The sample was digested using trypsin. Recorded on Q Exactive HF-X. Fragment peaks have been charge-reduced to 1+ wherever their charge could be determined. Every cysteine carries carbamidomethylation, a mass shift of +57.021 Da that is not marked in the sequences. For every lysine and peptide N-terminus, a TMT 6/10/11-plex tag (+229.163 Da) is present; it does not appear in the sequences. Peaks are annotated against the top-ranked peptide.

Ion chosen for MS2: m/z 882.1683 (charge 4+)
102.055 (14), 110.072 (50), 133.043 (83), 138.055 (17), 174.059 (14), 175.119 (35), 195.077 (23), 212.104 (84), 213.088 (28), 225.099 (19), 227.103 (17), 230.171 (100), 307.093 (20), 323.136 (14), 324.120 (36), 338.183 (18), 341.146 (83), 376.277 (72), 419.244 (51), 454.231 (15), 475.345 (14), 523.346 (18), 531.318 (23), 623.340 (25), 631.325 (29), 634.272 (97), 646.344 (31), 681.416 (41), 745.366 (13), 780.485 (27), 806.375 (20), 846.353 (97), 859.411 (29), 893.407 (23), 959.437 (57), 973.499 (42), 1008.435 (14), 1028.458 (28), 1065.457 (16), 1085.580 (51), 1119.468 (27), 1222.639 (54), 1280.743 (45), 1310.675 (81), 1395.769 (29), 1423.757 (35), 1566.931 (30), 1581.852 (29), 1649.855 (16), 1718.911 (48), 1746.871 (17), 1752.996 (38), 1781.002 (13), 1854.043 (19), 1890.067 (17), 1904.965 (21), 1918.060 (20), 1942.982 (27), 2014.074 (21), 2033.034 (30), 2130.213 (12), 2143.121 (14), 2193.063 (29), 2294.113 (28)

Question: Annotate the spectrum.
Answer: 102.055 is imm. E, 110.072 is imm. H, 133.043 is imm. C(cam), 230.171 is intact tag, 376.277 is y(1), 623.340 is y(3), 634.272 is b(3), 846.353 is b(5), 959.437 is b(6), 1119.468 is b(7), 1280.743 is y(7), 1395.769 is y(8), 1581.852 is y(9), 1718.911 is y(10), 1904.965 is y(12), 2033.034 is y(14), 2193.063 is y(15), 2294.113 is y(16)

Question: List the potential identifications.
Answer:
1) ECDPDLCLTCGAADHWDSKNVSCK [99%]

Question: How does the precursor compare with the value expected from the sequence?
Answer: Against the calculated m/z of 882.1673, the error is +1.1 ppm.

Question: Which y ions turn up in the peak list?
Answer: y1, y3, y7, y8, y9, y10, y12, y14, y15 and y16.

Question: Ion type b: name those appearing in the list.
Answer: b3, b5, b6 and b7.

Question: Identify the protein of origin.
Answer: Histone-lysine N-methyltransferase EZH2 (EZH2, Q15910), residues 579 to 602.